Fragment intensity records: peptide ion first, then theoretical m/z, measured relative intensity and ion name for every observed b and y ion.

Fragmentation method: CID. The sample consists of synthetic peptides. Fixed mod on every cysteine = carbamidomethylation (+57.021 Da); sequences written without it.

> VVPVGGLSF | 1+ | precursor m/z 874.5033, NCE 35
<pre>
{253.118, 1} (y2)
{296.197, 1} (b3)
{366.202, 1} (y3)
{395.265, 1} (b4)
{423.224, 1} (y4)
{452.287, 1} (b5)
{480.245, 2} (y5)
{509.308, 2} (b6)
{579.314, 1} (y6)
{622.392, 22} (b7)
{676.366, 100} (y7)
{709.424, 15} (b8)
{775.435, 1} (y8)
</pre>

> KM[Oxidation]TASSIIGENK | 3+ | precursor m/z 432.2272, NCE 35
<pre>
{131.081, 2} (y2++)
{147.113, 2} (y1)
{189.096, 1} (b3++)
{224.114, 1} (y4++)
{261.156, 3} (y2)
{268.131, 1} (b5++)
{276.138, 2} (b2)
{280.656, 41} (y5++)
{311.647, 1} (b6++)
{337.198, 6} (y6++)
{368.189, 45} (b7++)
{377.185, 3} (b3)
{380.714, 5} (y7++)
{390.198, 8} (y3)
{424.731, 57} (b8++)
{447.220, 100} (y4)
{448.222, 22} (b4)
{453.242, 8} (b9++)
{510.272, 3} (y10++)
{517.763, 7} (b10++)
{535.254, 3} (b5)
{560.304, 58} (y5)
{583.790, 2} (y11++)
{622.286, 12} (b6)
{673.388, 1} (y6)
{735.371, 50} (b7)
{760.420, 1} (y7)
{847.452, 1} (y8)
{848.455, 1} (b8)
{905.476, 1} (b9)
{918.489, 1} (y9)
{1019.537, 1} (y10)
{1034.519, 1} (b10)
</pre>

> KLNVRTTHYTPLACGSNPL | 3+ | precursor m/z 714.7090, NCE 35
<pre>
{228.152, 1} (b4++)
{229.155, 8} (y2)
{242.186, 1} (b2)
{306.203, 1} (b5++)
{343.198, 1} (y3)
{356.229, 1} (b3)
{407.251, 1} (b7++)
{430.230, 1} (y4)
{455.298, 1} (b4)
{475.780, 1} (b8++)
{487.251, 1} (y5)
{557.312, 3} (b9++)
{607.836, 4} (b10++)
{611.399, 1} (b5)
{647.282, 3} (y6)
{656.362, 2} (b11++)
{665.316, 3} (y12++)
{715.840, 1} (y13++)
{718.319, 1} (y7)
{748.423, 11} (b13++)
{766.364, 1} (y14++)
{813.494, 1} (b7)
{828.438, 6} (b14++)
{831.403, 1} (y8)
{844.415, 1} (y15++)
{856.949, 2} (b15++)
{900.465, 7} (b16++)
{928.456, 3} (y9)
{950.553, 1} (b8)
{950.970, 1} (y17++)
{957.486, 100} (b17++)
{1006.013, 1} (b18++)
{1007.512, 3} (y18++)
{1029.503, 1} (y10)
{1113.616, 1} (b9)
{1192.567, 1} (y11)
{1214.664, 1} (b10)
{1329.626, 1} (y12)
{1424.801, 1} (b12)
{1495.838, 1} (b13)
</pre>

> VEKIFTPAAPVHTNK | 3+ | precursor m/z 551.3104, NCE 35
<pre>
{179.110, 1} (b3++)
{229.118, 11} (b2)
{250.135, 3} (y4++)
{261.156, 5} (y2)
{299.669, 2} (y5++)
{309.186, 1} (b5++)
{348.195, 65} (y6++)
{357.213, 7} (b3)
{362.203, 7} (y3)
{383.714, 17} (y7++)
{408.237, 6} (b7++)
{419.233, 3} (y8++)
{443.755, 15} (b8++)
{467.759, 66} (y9++)
{470.297, 37} (b4)
{479.274, 24} (b9++)
{499.262, 14} (y4)
{518.283, 28} (y10++)
{527.800, 7} (b10++)
{577.334, 2} (b11++)
{591.817, 19} (y11++)
{598.331, 8} (y5)
{617.366, 7} (b5)
{645.864, 4} (b12++)
{648.359, 50} (y12++)
{695.383, 100} (y6)
{696.388, 39} (b13++)
{718.413, 24} (b6)
{753.409, 7} (b14++)
{766.421, 19} (y7)
{776.928, 12} (y14++)
{815.466, 1} (b7)
{837.458, 6} (y8)
{886.503, 15} (b8)
{934.510, 12} (y9)
{957.540, 21} (b9)
{1035.558, 1} (y10)
{1153.662, 1} (b11)
</pre>

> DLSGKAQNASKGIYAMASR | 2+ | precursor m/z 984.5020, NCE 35
<pre>
{316.150, 1} (b3)
{333.188, 4} (y3)
{373.172, 1} (b4)
{443.225, 1} (b9++)
{464.229, 7} (y4)
{498.768, 1} (y9++)
{501.267, 4} (b5)
{535.266, 10} (y5)
{542.284, 1} (y10++)
{572.304, 10} (b6)
{579.299, 1} (b12++)
{634.824, 1} (y12++)
{698.329, 31} (y6)
{700.362, 8} (b7)
{717.373, 1} (b14++)
{734.372, 12} (y14++)
{798.420, 12} (y15++)
{811.413, 7} (y7)
{814.405, 4} (b8)
{818.412, 6} (b16++)
{826.930, 25} (y16++)
{853.930, 4} (b17++)
{868.435, 64} (y8)
{870.446, 45} (y17++)
{885.442, 6} (b9)
{897.446, 1} (b18++)
{926.989, 100} (y18++)
{972.474, 2} (b10)
{996.530, 16} (y9)
{1083.562, 40} (y10)
{1100.569, 14} (b11)
{1154.599, 24} (y11)
{1157.591, 3} (b12)
{1268.642, 31} (y12)
{1270.675, 17} (b13)
{1396.700, 22} (y13)
{1433.738, 6} (b14)
{1467.737, 34} (y14)
{1504.775, 3} (b15)
{1595.832, 1} (y15)
{1635.816, 3} (b16)
{1652.854, 1} (y16)
{1706.853, 2} (b17)
{1739.886, 1} (y17)
{1793.885, 2} (b18)
</pre>

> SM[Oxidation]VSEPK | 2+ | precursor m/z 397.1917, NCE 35
<pre>
{147.113, 8} (y1)
{235.075, 39} (b2)
{244.166, 41} (y2)
{280.158, 3} (y5++)
{334.143, 25} (b3)
{353.676, 16} (y6++)
{373.208, 7} (y3)
{421.175, 2} (b4)
{460.240, 39} (y4)
{550.218, 18} (b5)
{559.309, 100} (y5)
{647.271, 7} (b6)
{706.344, 1} (y6)
</pre>

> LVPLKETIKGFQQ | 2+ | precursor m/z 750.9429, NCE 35
<pre>
{213.160, 1} (b2)
{275.135, 1} (y2)
{310.213, 1} (b3)
{391.245, 1} (b7++)
{411.229, 1} (y7++)
{422.203, 1} (y3)
{423.297, 1} (b4)
{475.751, 1} (y8++)
{479.225, 2} (y4)
{511.834, 1} (b9++)
{539.798, 4} (y9++)
{551.392, 1} (b5)
{596.340, 1} (y10++)
{607.320, 5} (y5)
{613.879, 1} (b11++)
{644.867, 100} (y11++)
{677.908, 2} (b12++)
{680.434, 1} (b6)
{694.401, 1} (y12++)
{720.404, 2} (y6)
{781.482, 1} (b7)
{821.452, 4} (y7)
{894.566, 4} (b8)
{950.494, 7} (y8)
{1022.661, 2} (b9)
{1078.589, 3} (y9)
{1079.682, 2} (b10)
{1191.673, 1} (y10)
{1226.751, 2} (b11)
{1288.726, 5} (y11)
{1354.809, 1} (b12)
{1387.794, 1} (y12)
</pre>

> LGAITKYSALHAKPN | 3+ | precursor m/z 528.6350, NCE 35
<pre>
{171.113, 15} (b2)
{215.126, 1} (y4++)
{230.114, 39} (y2)
{242.150, 31} (b3)
{283.656, 48} (y5++)
{340.198, 8} (y6++)
{355.234, 9} (b4)
{358.208, 13} (y3)
{374.224, 1} (b7++)
{375.716, 4} (y7++)
{419.233, 8} (y8++)
{429.246, 45} (y4)
{453.258, 7} (b9++)
{456.282, 11} (b5)
{500.764, 82} (y9++)
{509.800, 6} (b10++)
{564.812, 51} (y10++)
{566.305, 58} (y5)
{578.330, 27} (b11++)
{584.377, 6} (b6)
{613.848, 15} (b12++)
{615.336, 99} (y11++)
{671.878, 56} (y12++)
{677.896, 23} (b13++)
{679.389, 16} (y6)
{707.396, 27} (y13++)
{735.907, 100} (y14++)
{747.440, 3} (b7)
{750.426, 2} (y7)
{834.472, 4} (b8)
{837.458, 6} (y8)
{905.509, 26} (b9)
{1000.521, 17} (y9)
{1018.593, 24} (b10)
{1128.616, 1} (y10)
{1155.652, 1} (b11)
{1226.689, 1} (b12)
{1229.664, 1} (y11)
</pre>

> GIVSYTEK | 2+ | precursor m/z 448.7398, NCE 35
<pre>
{147.113, 1} (y1)
{171.113, 23} (b2)
{270.181, 16} (b3)
{276.155, 1} (y2)
{314.153, 1} (y5++)
{357.213, 5} (b4)
{363.687, 17} (y6++)
{377.203, 3} (y3)
{420.229, 1} (y7++)
{520.277, 1} (b5)
{540.266, 8} (y4)
{621.324, 1} (b6)
{627.298, 51} (y5)
{726.367, 100} (y6)
{750.367, 1} (b7)
</pre>

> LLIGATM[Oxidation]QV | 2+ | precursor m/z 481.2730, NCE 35
<pre>
{227.175, 20} (b2)
{246.145, 15} (y2)
{340.259, 19} (b3)
{393.180, 15} (y3)
{397.281, 5} (b4)
{468.318, 100} (b5)
{494.228, 80} (y4)
{565.265, 5} (y5)
{569.366, 12} (b6)
{622.286, 29} (y6)
{716.401, 19} (b7)
{735.371, 16} (y7)
{844.460, 32} (b8)
{848.455, 3} (y8)
</pre>

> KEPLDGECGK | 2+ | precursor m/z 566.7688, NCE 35
<pre>
{204.134, 2} (y2)
{258.145, 5} (b2)
{275.618, 1} (y5++)
{292.158, 1} (b5++)
{320.669, 1} (b6++)
{333.132, 1} (y6++)
{355.198, 6} (b3)
{364.165, 9} (y3)
{385.190, 1} (b7++)
{389.674, 2} (y7++)
{438.200, 14} (y8++)
{468.282, 4} (b4)
{493.208, 5} (y4)
{493.716, 7} (b9++)
{502.721, 12} (y9++)
{550.229, 43} (y5)
{583.309, 16} (b5)
{665.256, 5} (y6)
{769.373, 5} (b7)
{778.340, 3} (y7)
{875.393, 100} (y8)
{929.403, 3} (b8)
{986.425, 7} (b9)
{1004.435, 25} (y9)
</pre>

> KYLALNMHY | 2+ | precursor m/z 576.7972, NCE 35
<pre>
{182.081, 2} (y1)
{292.166, 15} (b2)
{295.189, 1} (b5++)
{319.140, 25} (y2)
{352.211, 1} (b6++)
{405.250, 14} (b3)
{431.218, 2} (y7++)
{450.181, 12} (y3)
{476.287, 17} (b4)
{486.260, 81} (b8++)
{512.750, 4} (y8++)
{564.224, 28} (y4)
{589.371, 17} (b5)
{677.308, 29} (y5)
{703.414, 6} (b6)
{748.345, 55} (y6)
{834.454, 38} (b7)
{861.429, 85} (y7)
{971.513, 9} (b8)
{1024.492, 100} (y8)
</pre>

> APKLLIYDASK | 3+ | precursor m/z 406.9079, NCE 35
<pre>
{147.113, 1} (y1)
{153.095, 1} (y3++)
{169.097, 1} (b2)
{205.642, 1} (b4++)
{210.608, 1} (y4++)
{234.145, 2} (y2)
{262.184, 6} (b5++)
{292.140, 46} (y5++)
{297.192, 1} (b3)
{305.182, 87} (y3)
{318.726, 44} (b6++)
{348.682, 24} (y6++)
{400.257, 10} (b7++)
{410.276, 1} (b4)
{420.209, 30} (y4)
{457.771, 10} (b8++)
{461.766, 1} (y8++)
{493.289, 1} (b9++)
{523.360, 49} (b5)
{525.813, 8} (y9++)
{574.340, 15} (y10++)
{583.272, 100} (y5)
{636.444, 34} (b6)
{696.356, 11} (y6)
{799.508, 1} (b7)
{985.572, 1} (b9)
</pre>

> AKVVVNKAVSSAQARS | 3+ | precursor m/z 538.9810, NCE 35
<pre>
{167.098, 1} (y3++)
{200.139, 12} (b2)
{231.127, 1} (y4++)
{249.176, 1} (b5++)
{262.151, 1} (y2)
{266.646, 1} (y5++)
{299.208, 8} (b3)
{306.197, 1} (b6++)
{310.162, 1} (y6++)
{333.188, 4} (y3)
{353.678, 3} (y7++)
{370.245, 2} (b7++)
{398.276, 7} (b4)
{403.212, 1} (y8++)
{405.763, 5} (b8++)
{438.730, 1} (y9++)
{455.298, 16} (b9++)
{461.247, 10} (y4)
{497.345, 8} (b5)
{498.814, 7} (b10++)
{502.778, 4} (y10++)
{532.284, 5} (y5)
{559.799, 9} (y11++)
{577.848, 6} (b12++)
{609.333, 26} (y12++)
{611.388, 5} (b6)
{619.316, 13} (y6)
{641.878, 2} (b13++)
{658.868, 41} (y13++)
{677.396, 2} (b14++)
{706.348, 36} (y7)
{708.402, 100} (y14++)
{739.482, 3} (b7)
{755.447, 3} (b15++)
{772.449, 1} (y15++)
{805.416, 10} (y8)
{810.520, 2} (b8)
{876.453, 9} (y9)
{909.588, 3} (b9)
{996.620, 1} (b10)
{1004.548, 1} (y10)
{1083.652, 1} (b11)
{1118.591, 1} (y11)
{1154.689, 1} (b12)
{1217.660, 1} (y12)
</pre>